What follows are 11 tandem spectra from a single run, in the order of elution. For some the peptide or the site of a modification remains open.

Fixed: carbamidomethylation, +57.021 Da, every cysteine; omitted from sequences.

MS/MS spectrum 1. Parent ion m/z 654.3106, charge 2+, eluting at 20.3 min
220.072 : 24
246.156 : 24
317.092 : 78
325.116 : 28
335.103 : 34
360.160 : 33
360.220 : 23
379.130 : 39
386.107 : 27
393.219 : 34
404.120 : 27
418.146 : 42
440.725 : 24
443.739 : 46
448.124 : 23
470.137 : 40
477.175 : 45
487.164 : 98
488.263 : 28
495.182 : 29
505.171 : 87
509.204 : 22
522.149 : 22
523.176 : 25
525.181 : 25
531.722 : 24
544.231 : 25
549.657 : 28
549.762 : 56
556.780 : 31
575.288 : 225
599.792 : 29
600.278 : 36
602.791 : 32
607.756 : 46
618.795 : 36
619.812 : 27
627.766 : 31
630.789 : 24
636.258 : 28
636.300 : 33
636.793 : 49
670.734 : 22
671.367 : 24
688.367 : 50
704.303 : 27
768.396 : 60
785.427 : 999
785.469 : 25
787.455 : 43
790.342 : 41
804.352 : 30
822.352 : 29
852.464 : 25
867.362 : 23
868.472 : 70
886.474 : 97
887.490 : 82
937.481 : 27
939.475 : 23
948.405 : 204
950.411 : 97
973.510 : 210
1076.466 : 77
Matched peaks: 488.263 is y4, 575.288 is y5, 688.367 is y6, 785.427 is y7, 393.219 is y7++, 886.474 is y8, 443.739 is y8++, 973.510 is y9, 335.103 is b3, 523.176 is b5, 948.405 is b9, 768.396 is y7-NH3, 868.472 is y8-H2O, 317.092 is b3-H2O, 404.120 is b4-H2O, 505.171 is b5-H2O
Best candidate: SSCSTPLSQANR (confidence 0.99)
PTMs: only the fixed ones; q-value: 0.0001

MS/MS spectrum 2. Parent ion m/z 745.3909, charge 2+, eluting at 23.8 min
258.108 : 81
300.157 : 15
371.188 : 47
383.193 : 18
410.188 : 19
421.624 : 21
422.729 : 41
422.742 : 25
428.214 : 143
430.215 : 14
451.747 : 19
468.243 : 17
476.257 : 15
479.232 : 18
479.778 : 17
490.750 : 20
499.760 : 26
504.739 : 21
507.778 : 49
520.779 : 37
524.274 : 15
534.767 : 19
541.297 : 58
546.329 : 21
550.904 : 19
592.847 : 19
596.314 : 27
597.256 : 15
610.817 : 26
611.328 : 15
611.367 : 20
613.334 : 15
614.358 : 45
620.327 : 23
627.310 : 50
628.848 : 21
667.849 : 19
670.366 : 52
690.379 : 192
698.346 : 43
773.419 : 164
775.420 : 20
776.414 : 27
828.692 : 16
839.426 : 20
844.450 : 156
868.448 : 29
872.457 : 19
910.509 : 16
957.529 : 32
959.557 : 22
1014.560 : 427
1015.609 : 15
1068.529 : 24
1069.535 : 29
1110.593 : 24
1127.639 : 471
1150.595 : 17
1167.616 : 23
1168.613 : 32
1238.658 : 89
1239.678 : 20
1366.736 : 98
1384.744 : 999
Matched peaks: none
Best candidate: no reliable match

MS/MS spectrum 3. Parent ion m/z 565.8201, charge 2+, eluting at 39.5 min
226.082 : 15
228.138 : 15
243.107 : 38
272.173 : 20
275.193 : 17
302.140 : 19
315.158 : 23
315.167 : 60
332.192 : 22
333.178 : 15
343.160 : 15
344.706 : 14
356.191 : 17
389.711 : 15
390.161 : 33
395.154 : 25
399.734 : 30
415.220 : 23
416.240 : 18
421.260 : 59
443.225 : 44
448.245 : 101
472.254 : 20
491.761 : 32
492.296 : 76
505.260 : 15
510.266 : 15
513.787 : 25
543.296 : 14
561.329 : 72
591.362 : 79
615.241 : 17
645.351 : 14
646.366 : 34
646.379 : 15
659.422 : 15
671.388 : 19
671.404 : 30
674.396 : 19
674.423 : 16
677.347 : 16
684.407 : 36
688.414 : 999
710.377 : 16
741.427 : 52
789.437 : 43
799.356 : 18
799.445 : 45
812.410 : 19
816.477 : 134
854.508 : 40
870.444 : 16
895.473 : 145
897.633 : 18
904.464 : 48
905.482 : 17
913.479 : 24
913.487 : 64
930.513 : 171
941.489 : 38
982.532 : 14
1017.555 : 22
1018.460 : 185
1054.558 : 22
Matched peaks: 421.260 is y3, 492.296 is y4, 591.362 is y5, 688.414 is y6, 344.706 is y6++, 816.477 is y7, 930.513 is y8, 315.167 is b3, 443.225 is b4, 710.377 is b7, 671.388 is y6-NH3, 799.445 is y7-NH3, 913.487 is y8-NH3, 513.787 is y9-NH3++, 243.107 is int. NQ, 356.191 is int. INQ
Best candidate: SINQPVAFVR (confidence 0.99)
PTMs: none; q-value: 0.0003

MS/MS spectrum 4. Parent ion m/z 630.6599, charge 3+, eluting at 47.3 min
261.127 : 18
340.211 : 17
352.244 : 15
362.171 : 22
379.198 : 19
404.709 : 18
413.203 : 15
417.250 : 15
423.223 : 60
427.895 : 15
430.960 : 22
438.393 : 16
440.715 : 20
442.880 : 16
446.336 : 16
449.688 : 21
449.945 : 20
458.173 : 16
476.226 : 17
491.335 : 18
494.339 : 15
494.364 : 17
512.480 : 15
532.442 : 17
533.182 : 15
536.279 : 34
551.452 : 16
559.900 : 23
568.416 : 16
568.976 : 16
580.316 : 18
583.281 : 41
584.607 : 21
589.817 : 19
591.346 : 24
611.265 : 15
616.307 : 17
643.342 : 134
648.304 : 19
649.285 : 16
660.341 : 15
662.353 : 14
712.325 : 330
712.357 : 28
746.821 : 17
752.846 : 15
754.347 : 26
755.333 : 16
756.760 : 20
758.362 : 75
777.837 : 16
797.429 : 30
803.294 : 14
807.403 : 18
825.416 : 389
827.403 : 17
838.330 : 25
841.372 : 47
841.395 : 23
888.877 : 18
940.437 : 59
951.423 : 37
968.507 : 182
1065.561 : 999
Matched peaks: 417.250 is y3, 643.342 is y5, 758.362 is y6, 968.507 is y8, 1065.561 is y9, 589.817 is y10++, 583.281 is b5, 712.325 is b6, 825.416 is b7, 413.203 is b7++, 807.403 is b7-H2O, 423.223 is int. PPLD
Best candidate: RAPEEELPPLDPEEIR (confidence 0.90)
PTMs: none; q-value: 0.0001

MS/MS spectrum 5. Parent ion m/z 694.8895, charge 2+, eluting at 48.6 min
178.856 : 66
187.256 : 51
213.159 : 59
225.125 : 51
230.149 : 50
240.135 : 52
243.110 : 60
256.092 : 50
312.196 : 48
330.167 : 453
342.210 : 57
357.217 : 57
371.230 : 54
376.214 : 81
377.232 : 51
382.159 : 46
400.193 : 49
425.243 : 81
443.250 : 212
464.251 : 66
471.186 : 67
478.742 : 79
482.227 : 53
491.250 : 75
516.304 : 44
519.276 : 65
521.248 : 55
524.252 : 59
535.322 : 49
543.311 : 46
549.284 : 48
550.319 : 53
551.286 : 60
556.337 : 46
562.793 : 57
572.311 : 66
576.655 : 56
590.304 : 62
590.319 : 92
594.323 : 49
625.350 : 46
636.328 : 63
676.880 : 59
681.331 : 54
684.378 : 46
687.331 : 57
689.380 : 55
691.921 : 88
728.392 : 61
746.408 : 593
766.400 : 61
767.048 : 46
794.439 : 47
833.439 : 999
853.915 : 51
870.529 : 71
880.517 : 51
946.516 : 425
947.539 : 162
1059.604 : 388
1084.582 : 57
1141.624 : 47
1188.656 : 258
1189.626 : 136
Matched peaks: 376.214 is y3, 491.250 is y4, 590.319 is y5, 689.380 is y6, 746.408 is y7, 833.439 is y8, 946.516 is y9, 1059.604 is y10, 1188.656 is y11, 330.167 is b3, 443.250 is b4, 556.337 is b5, 1141.624 is b11, 230.149 is y2-H2O, 572.311 is y5-H2O, 728.392 is y7-H2O, 425.243 is b4-H2O, 625.350 is b6-H2O, 880.517 is b9-H2O, 357.217 is int. LSGV, 371.230 is int. LLSG
Best candidate: TVELLSGVVDQTK (confidence 0.99)
PTMs: none; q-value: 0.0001

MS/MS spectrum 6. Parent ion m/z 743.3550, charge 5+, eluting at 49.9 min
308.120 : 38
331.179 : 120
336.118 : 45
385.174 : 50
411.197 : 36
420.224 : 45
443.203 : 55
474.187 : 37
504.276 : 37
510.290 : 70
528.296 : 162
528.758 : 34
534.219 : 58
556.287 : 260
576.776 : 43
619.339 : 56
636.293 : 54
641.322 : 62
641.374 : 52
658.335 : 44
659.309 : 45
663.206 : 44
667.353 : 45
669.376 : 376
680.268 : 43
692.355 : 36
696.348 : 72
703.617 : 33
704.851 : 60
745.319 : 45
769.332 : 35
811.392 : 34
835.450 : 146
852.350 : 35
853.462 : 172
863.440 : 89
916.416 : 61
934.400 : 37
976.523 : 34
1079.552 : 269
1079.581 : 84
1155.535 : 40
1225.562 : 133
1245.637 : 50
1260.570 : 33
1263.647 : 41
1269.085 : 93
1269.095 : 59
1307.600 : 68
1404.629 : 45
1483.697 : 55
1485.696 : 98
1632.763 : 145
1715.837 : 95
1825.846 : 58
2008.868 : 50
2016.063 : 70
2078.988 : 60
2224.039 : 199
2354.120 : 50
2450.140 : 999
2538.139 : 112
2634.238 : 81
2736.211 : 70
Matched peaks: 510.290 is y4, 696.348 is y6, 704.851 is y13++, 1632.763 is y15, 2224.039 is y21, 2450.140 is y23, 1225.562 is y23++, 1269.085 is y24++, 2634.238 is y25, 443.203 is b4, 556.287 is b5, 669.376 is b6, 853.462 is b8, 1079.552 is b10, 1263.647 is b12, 1260.570 is y24-NH3++, 835.450 is b8-H2O, 1245.637 is b12-H2O, 528.296 is a5, 641.374 is a6, 534.219 is int. PEGSY
Best candidate: SFAHLLPSPEPSPEGSYVGQHSQGLGGHYADSYLK (confidence 0.90)
PTMs: none; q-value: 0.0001

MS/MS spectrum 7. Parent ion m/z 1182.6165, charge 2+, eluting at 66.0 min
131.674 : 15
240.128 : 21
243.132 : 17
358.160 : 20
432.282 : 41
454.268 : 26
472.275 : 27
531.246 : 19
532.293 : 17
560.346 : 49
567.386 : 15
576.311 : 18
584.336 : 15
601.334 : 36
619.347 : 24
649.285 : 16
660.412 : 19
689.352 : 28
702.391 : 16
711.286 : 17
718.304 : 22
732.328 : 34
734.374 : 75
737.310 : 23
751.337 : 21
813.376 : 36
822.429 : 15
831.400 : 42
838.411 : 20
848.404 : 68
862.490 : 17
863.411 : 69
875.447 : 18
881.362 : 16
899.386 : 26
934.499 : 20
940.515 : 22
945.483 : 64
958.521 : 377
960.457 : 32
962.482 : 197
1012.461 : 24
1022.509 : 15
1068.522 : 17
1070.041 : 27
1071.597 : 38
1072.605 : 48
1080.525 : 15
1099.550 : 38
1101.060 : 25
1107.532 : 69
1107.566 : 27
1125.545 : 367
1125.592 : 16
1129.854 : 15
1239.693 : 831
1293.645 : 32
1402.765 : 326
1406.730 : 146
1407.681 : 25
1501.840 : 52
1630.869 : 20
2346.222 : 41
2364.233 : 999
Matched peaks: 432.282 is y4, 560.346 is y5, 958.521 is y9, 1071.597 is y10, 1239.693 is y12, 1402.765 is y13, 1501.840 is y14, 1630.869 is y15, 472.275 is b5, 619.347 is b6, 734.374 is b7, 863.411 is b8, 962.482 is b9, 1125.545 is b10, 1293.645 is b12, 1406.730 is b13, 940.515 is y9-H2O, 454.268 is b5-H2O, 601.334 is b6-H2O, 1107.532 is b10-H2O, 2364.233 is parent, 1072.605 is y10 isotope
Best candidate: LLSSAFDEVYPALPSDVQTAIK (confidence 0.90)
PTMs: none; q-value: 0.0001

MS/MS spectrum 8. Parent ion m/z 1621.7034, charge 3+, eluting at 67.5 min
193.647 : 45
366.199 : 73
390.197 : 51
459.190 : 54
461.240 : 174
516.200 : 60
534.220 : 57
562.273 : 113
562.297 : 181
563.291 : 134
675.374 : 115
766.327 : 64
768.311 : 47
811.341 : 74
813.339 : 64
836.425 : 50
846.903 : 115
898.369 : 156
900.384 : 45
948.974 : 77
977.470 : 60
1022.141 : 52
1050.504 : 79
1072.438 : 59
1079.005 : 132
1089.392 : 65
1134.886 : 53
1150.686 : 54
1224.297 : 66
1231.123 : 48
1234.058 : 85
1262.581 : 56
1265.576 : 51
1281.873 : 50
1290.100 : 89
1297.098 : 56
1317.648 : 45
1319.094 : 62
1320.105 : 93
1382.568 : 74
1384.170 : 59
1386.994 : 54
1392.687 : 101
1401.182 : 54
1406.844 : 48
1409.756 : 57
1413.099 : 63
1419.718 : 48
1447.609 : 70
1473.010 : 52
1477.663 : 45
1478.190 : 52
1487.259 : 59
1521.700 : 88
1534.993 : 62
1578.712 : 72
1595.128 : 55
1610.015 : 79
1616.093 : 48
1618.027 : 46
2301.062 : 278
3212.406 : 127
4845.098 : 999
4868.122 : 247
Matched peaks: none
Best candidate: unassigned

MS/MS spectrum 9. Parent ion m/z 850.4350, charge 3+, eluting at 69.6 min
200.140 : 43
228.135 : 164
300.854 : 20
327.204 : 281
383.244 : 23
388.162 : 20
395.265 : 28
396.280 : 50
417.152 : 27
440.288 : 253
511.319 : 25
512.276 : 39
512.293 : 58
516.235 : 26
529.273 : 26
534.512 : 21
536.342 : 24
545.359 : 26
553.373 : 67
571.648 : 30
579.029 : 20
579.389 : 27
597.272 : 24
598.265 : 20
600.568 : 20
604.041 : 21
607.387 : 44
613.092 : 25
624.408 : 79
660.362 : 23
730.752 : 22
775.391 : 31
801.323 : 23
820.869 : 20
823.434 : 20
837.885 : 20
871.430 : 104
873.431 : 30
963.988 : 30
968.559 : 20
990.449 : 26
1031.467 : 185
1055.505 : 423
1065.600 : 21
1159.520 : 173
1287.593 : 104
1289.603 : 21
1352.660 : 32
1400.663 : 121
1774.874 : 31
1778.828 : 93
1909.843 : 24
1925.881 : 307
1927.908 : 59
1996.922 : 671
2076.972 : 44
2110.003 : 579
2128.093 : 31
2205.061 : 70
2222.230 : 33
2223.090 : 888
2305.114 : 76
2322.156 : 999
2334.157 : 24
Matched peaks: 2110.003 is y18, 1055.505 is y18++, 2223.090 is y19, 2322.156 is y20, 228.135 is b2, 327.204 is b3, 440.288 is b4, 2076.972 is b18, 2205.061 is y19-H2O, 2305.114 is y20-NH3, 200.140 is a2
Best candidate: QVVLCISVDVSQDYNQVENVIK (confidence 0.40)

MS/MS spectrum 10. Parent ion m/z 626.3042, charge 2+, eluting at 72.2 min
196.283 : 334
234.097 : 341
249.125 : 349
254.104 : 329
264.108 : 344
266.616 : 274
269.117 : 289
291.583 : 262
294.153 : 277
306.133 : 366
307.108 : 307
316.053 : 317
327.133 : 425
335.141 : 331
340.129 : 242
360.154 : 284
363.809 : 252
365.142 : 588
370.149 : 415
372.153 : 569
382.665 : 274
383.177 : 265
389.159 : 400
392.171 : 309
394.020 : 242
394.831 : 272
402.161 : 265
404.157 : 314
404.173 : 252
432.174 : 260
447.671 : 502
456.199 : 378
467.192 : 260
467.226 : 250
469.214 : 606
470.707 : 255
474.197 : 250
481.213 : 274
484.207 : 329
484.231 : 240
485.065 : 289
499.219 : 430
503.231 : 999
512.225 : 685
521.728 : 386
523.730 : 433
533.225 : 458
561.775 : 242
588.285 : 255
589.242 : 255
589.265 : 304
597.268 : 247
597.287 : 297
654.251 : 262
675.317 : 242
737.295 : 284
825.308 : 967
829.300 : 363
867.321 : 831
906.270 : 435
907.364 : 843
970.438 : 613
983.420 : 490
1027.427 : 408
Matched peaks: none
Best candidate: no reliable match

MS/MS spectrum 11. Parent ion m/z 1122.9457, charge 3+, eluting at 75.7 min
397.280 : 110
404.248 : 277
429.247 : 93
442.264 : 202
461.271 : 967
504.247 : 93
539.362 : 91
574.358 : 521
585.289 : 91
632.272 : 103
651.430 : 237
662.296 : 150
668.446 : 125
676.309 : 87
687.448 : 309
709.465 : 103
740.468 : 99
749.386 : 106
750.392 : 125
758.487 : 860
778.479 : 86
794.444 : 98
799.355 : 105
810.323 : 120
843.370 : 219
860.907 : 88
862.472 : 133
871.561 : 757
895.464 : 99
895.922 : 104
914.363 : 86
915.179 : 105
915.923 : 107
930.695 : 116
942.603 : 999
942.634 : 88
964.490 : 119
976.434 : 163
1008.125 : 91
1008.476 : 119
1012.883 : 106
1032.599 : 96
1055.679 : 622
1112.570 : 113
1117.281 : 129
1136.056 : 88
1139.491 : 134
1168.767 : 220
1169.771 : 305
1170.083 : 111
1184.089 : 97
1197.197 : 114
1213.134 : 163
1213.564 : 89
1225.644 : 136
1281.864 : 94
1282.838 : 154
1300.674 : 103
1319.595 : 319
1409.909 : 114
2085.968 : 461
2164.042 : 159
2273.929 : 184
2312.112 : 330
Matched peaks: 404.248 is y4, 461.271 is y5, 574.358 is y6, 687.448 is y7, 758.487 is y8, 871.561 is y9, 942.603 is y10, 1055.679 is y11, 1168.767 is y12, 1281.864 is y13, 1409.909 is y15, 1197.197 is y24++, 843.370 is b7, 2085.968 is b19, 2312.112 is b21, 740.468 is y8-H2O, 668.446 is y14-NH3++, 1319.595 is b11-H2O, 1117.281 is parent-NH3+++, 1169.771 is y12 isotope
Best candidate: MYSSFQVMYTVGYSLSLGALLLALAILGGLSK (confidence 0.90)
PTMs: none; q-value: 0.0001

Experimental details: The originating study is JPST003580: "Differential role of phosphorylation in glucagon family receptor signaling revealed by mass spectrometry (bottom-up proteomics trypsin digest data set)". The sample material stems from Homo sapiens. Experimental condition: strain: FreeStyle 293-F; material: cells; treatment: glucagon (1-29); dose: 1 µM; time: 10 min. Enzyme: trypsin.